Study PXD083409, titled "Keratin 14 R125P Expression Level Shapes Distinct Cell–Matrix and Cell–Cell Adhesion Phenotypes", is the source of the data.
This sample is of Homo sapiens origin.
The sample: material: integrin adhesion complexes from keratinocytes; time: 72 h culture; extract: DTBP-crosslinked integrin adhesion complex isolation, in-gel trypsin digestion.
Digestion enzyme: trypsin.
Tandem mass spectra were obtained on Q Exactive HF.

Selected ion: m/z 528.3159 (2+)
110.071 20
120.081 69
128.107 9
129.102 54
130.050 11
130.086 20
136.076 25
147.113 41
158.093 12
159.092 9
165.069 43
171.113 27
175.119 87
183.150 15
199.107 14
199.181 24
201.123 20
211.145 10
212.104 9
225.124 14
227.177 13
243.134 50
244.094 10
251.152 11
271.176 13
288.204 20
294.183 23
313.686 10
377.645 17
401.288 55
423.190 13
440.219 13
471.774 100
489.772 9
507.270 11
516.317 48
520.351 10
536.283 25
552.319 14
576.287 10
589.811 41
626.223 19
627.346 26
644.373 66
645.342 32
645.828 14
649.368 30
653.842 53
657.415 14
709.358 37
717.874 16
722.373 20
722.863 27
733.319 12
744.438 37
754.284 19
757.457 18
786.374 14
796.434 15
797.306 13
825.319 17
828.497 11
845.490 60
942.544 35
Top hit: IPTSHLLFK (0.99)
PTMs: none; Chemical formula: C51H82N12O12; Precursor mass error: -0.3 ppm; Intensity explained: 34%; Cleavages seen: 8 of 8; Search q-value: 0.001; Cleavage: one end was not made by the enzyme; Order not shown by the fragments: none
Assigned peaks: 110.07: immonium H; 120.08: immonium F; 129.10: y(1)-H2O+; 130.09: y(1)-NH3+; 147.11: y(1)+; 183.15: a(2)+; 211.15: b(2)+; 294.18: y(2)+; 471.77: y(8)++; 520.35: y(4)+; 536.28: b(5)+; 649.37: b(6)+; 657.42: y(5)+; 744.44: y(6)+; 845.49: y(7)+; 942.54: y(8)+